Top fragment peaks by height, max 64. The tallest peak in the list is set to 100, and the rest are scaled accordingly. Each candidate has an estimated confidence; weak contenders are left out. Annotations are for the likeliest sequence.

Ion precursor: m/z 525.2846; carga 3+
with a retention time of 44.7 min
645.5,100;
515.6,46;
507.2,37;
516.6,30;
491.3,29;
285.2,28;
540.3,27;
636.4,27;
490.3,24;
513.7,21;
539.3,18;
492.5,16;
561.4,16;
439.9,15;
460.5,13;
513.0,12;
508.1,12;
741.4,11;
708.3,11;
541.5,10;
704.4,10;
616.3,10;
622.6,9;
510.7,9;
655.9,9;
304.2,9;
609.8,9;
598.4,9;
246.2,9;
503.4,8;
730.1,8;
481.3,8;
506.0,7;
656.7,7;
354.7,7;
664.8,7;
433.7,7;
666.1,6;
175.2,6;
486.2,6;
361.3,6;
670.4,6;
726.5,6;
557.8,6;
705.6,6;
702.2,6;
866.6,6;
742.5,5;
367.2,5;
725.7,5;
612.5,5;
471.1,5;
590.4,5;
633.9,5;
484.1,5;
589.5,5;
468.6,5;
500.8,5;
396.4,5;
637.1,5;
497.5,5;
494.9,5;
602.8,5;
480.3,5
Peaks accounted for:
- 175.2: y1+
- 246.2: y2+
- 285.2: b3+
- 361.3: y3+
- 439.9: y8++
- 460.5: y4+
- 471.1: b5+
- 507.2: b10++
- 557.8: b11++
- 561.4: y5+
- 598.4: b12-H2O++
- 609.8: y11++
- 645.5: y12++
- 655.9: b13-H2O++
- 702.2: y13++
- 708.3: y6+
- 866.6: b9+
Leading candidate: NGIADKPAVFTVDAR (confidence 99%)
Mods: none
Chemical formula: C69H112N20O22
Calculated mass: 1572.8260 Da
Mass error: +3.8 ppm
Explained intensity: 37%
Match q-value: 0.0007
Protein match: Filamin-C (CGI_10003521, K1PW06)
Residues: 1525-1539
Precursor neutral mass: 1572.832 Da
Residues the ladder does not order: N1-G2, K6-P7, A8-V9

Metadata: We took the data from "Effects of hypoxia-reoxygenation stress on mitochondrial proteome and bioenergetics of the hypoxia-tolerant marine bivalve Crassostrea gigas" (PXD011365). Origin (species): Magallana gigas. Recorded for this sample: material: gill mitochondria. Proteins were digested with trypsin. Peptides were fragmented with CID. MS2 resolution: low (0.5 m/z tolerance).